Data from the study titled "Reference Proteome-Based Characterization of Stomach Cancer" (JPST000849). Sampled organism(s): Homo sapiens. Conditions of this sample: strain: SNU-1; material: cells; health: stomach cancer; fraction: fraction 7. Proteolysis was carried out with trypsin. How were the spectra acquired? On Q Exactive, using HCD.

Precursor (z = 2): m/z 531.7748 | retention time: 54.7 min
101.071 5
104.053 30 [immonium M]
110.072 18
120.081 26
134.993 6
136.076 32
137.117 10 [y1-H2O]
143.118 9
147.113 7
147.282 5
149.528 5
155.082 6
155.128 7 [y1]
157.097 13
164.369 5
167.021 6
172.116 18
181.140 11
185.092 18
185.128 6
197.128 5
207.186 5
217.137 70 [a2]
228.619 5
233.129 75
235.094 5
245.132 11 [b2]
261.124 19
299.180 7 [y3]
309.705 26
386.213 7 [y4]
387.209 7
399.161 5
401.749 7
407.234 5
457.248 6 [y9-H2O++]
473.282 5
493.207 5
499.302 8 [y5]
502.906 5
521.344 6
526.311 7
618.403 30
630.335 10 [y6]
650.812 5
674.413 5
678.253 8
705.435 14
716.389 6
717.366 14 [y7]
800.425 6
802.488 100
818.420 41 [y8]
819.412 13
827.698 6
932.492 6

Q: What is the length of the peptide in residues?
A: Peptide length = 10 residues.

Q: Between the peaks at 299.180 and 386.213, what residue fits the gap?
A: The match is serine (S): gap 87.033, residue mass 87.032.

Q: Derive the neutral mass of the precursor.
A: 1061.535 Da, i.e. (m/z − 1.00728) × 2.

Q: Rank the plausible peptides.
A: MLTSMLSGSK(+8.01) (secure)